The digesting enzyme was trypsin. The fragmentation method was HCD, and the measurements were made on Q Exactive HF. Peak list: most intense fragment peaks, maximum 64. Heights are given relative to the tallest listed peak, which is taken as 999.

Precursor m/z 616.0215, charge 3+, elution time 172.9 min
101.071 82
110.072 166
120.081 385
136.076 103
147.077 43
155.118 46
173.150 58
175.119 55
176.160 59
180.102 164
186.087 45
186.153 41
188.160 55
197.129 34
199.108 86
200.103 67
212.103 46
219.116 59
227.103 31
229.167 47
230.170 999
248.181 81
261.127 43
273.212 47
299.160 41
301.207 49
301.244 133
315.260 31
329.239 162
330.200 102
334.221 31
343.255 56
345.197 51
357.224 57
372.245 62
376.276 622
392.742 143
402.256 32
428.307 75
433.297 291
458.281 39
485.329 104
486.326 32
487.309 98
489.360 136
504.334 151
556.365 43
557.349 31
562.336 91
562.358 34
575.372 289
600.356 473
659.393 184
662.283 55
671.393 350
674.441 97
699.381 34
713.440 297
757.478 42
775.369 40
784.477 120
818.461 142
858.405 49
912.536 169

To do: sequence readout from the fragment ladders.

The precursor appears at m/z 616.0215 with charge 3+; its neutral mass is 1845.043 Da.

y ladder (C-terminus first), start = water + proton (19.018):
y1 376.276: +357.258 = K(+229.16)
y2 433.297: +57.021 = G
y3 562.336: +129.039 = E
y4 659.393: +97.057 = P
Difference between MH+ and the last y ion: 1186.66 = unidentified residues

b series, reading in from the N-terminus, initial value a proton (1.007):
b1 301.207: +300.200 = A with the terminal +229.16
b2 372.245: +71.038 = A
b3 485.329: +113.084 = L/I
b4 556.365: +71.036 = A
b5 671.393: +115.028 = D
b6 818.461: +147.068 = F

b 818.461 plus y 659.393 differs from the neutral mass plus two protons by 369.20 = unidentified residues

The steps fix (+229.16)-AALADF[369.20 Da]PEGK(+229.16), where a mass stands for residues that they leave open. Any L could be I.

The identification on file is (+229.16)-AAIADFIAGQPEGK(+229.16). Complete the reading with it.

369.20 = IAGQ (calculated 369.201)
Whole peptide: calculated 1845.040 Da, measured 1845.043.

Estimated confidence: 0.99
Ion assignments: 376.28: y1; 433.30: y2; 562.34: y3; 659.39: y4; 330.20: y4²⁺; 301.21: b1; 372.25: b2; 485.33: b3; 556.37: b4; 671.39: b5; 818.46: b6; 273.21: a1; 101.07: imm Q; 120.08: imm F; 230.17: intact tag
Probable co-eluting peptide: (+229.16)-VVGDLAQLM(+15.99)VAQK(+229.16), charge 3, m/z 616.04; its peaks: 428.31: b2; 504.33: y2; 575.37: y3; 600.36: b4; 674.44: y4; 713.44: b5; 784.48: b6; 912.54: b7